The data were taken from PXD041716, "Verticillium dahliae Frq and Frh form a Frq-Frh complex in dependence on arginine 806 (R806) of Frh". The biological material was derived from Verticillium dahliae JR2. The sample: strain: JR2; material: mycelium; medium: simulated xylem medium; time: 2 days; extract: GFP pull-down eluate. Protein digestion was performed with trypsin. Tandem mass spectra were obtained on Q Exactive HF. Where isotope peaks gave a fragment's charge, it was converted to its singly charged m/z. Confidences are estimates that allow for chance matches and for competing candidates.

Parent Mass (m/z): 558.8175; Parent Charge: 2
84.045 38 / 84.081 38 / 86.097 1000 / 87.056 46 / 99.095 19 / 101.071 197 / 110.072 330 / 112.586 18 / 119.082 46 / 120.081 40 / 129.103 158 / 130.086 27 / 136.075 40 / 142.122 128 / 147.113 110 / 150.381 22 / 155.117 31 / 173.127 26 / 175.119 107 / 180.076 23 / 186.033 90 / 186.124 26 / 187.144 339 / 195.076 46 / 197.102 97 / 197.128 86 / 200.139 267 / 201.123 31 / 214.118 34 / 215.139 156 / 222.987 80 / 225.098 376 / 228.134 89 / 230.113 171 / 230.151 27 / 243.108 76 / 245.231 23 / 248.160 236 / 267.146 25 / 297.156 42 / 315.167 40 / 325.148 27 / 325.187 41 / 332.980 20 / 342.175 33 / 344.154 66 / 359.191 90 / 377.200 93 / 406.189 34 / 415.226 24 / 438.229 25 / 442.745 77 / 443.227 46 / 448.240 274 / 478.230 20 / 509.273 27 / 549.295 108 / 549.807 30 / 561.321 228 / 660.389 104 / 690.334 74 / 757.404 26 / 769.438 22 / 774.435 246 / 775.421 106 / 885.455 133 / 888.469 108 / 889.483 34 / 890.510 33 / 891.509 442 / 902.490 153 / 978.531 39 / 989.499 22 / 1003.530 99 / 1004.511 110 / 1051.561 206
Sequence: ITQNVIAETK, probability 0.99
Mods: none | Precursor error: +1.6 ppm | Precursor neutral mass: 1115.620 Da | Residues the ladder does not order: none
What each peak is:
mz,ion
147.113,y1
248.160,y2
377.200,y3
448.240,y4
561.321,y5
660.389,y6
774.435,y7
902.490,y8
1003.530,y9
215.139,b2
129.103,y1-H2O
130.086,y1-NH3
230.151,y2-H2O
359.191,y3-H2O
757.404,y7-NH3
885.455,y8-NH3
442.745,y8-H2O^2
197.128,b2-H2O
325.187,b3-H2O
187.144,a2
549.807,precursor-H2O^2
186.124,int(NV-CO)
214.118,int(NV)
230.113,int(TQ)
243.108,int(QN)
342.175,int(QNV)
344.154,int(TQN)
443.227,int(TQNV)
84.045,E-H2O immonium
84.081,K-NH3 immonium
86.097,L/I immonium
87.056,N immonium
101.071,Q immonium